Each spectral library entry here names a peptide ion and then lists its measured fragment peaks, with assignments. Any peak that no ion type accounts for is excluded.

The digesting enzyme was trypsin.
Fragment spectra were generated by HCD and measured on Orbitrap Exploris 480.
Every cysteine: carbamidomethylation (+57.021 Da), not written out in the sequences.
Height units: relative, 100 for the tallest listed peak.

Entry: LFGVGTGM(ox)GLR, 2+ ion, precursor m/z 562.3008
120.081 76 imm F
129.102 19 int(GV-CO)
157.097 6 int(GV)
159.077 8 int(GT)
175.119 24 y(1)
205.097 11 int(FG)
233.165 99 a(2)
261.159 40 b(2)
318.181 48 b(3)
345.224 6 y(3)
423.220 5 y(9)-H2O++
485.283 6 y(5)-CH4SO
505.758 6 y(10)++
549.281 14 y(5)
586.332 6 y(6)-CH4SO
643.352 53 y(7)-CH4SO
650.329 13 y(6)
689.339 7 y(7)-H2O
707.350 90 y(7)
742.420 8 y(8)-CH4SO
799.442 74 y(9)-CH4SO
806.417 13 y(8)
863.440 100 y(9)
946.512 9 y(10)-CH4SO
1010.508 13 y(10)
How sure: firm

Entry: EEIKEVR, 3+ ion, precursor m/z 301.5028
102.055 18 a(1)
158.092 8 y(1)-NH3
175.119 39 y(1)
193.113 3 y(3)-H2O++
241.082 9 b(2)-H2O
257.160 5 y(2)-NH3
257.653 59 y(4)-NH3++
266.166 36 y(4)++
274.187 37 y(2)
313.703 5 y(5)-H2O++
322.708 10 y(5)++
378.224 17 y(6)-H2O++
385.219 22 y(3)-H2O
403.230 100 y(3)
531.325 18 y(4)
How sure: firm

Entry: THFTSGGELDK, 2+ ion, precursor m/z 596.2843
102.055 3 imm E
110.071 13 imm H
120.081 3 imm F
129.102 16 y(1)-H2O
130.086 8 y(1)-NH3
147.113 15 y(1)
211.119 12 a(2)
221.103 5 b(2)-H2O
239.114 100 b(2)
244.129 3 y(2)-H2O
257.140 3 int(HF-CO)
262.139 14 y(2)
285.135 5 int(HF)
331.124 2 int(SGGE)
368.172 5 b(3)-H2O
375.224 9 y(3)
386.182 26 b(3)
487.228 4 b(4)
536.758 4 y(10)-H2O++
545.762 29 y(10)++
561.286 3 y(5)
587.281 10 precursor-H2O++
618.309 8 y(6)
688.304 2 b(7)
705.341 17 y(7)
788.379 3 y(8)-H2O
799.337 2 b(8)-H2O
806.389 47 y(8)
817.348 10 b(8)
930.434 4 b(9)
935.448 8 y(9)-H2O
953.457 99 y(9)
1045.460 4 b(10)
How sure: firm

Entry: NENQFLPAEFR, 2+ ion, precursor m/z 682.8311
101.071 2 imm Q
102.055 5 imm E
120.081 7 imm F
175.119 8 y(1)
216.098 15 a(2)
226.082 14 b(2)-H2O
227.066 3 b(2)-NH3
243.109 12 int(NQ)
244.093 24 b(2)
298.140 2 int(PAE)
310.163 3 y(5)++
322.187 15 y(2)
341.109 5 b(3)-NH3
358.135 9 b(3)
390.177 6 int(NQF)
451.230 2 y(3)
469.167 4 b(4)-NH3
486.194 9 b(4)
522.267 3 y(4)
602.293 5 y(5)-NH3
616.235 5 b(5)-NH3
619.320 100 y(5)
633.262 5 b(5)
732.404 39 y(6)
746.348 2 b(6)
879.472 43 y(7)
990.506 5 y(8)-NH3
1007.531 16 y(8)
1104.545 4 y(9)-NH3
1121.574 17 y(9)
How sure: firm

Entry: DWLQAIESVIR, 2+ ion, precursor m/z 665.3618
101.071 2 imm Q
159.092 4 imm W
172.108 1 int(QA-CO)
175.119 10 y(1)
200.103 3 int(QA)
242.150 13 int(LQ)
271.177 2 y(2)-NH3
272.176 2 int(WL-CO)
274.118 62 a(2)
284.103 18 b(2)-H2O
288.203 5 y(2)
300.171 2 int(WL)
302.114 100 b(2)
313.187 6 int(LQA)
387.271 3 y(3)
397.186 2 b(3)-H2O
415.198 17 b(3)
449.261 9 y(8)-H2O++
457.278 1 y(4)-NH3
474.303 18 y(4)
506.294 1 y(9)-NH3++
543.257 4 b(4)
585.335 2 y(5)-H2O
597.268 2 b(5)-NH3
603.346 32 y(5)
614.292 9 b(5)
716.430 47 y(6)
769.455 2 y(7)-H2O
787.467 95 y(7)
897.515 7 y(8)-H2O
898.501 17 y(8)-NH3
915.525 88 y(8)
1011.584 2 y(9)-NH3
1028.610 43 y(9)
How sure: firm

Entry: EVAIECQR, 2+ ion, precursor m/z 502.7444
101.071 2 imm Q
102.055 7 a(1)
157.134 25 int(AI-CO)
158.092 3 y(1)-NH3
175.119 17 y(1)
185.128 8 int(AI)
201.123 67 a(2)
211.108 9 b(2)-H2O
215.139 2 int(IE-CO)
229.118 22 b(2)
243.133 3 int(IE)
282.145 10 b(3)-H2O
286.152 3 y(2)-NH3
300.155 9 b(3)
303.178 4 y(2)
353.171 5 y(5)++
395.230 2 b(4)-H2O
446.181 3 y(3)-NH3
463.208 30 y(3)
574.240 8 y(4)-H2O
575.224 4 y(4)-NH3
592.251 100 y(4)
705.334 39 y(5)
759.348 2 y(6)-NH3
776.372 86 y(6)
How sure: firm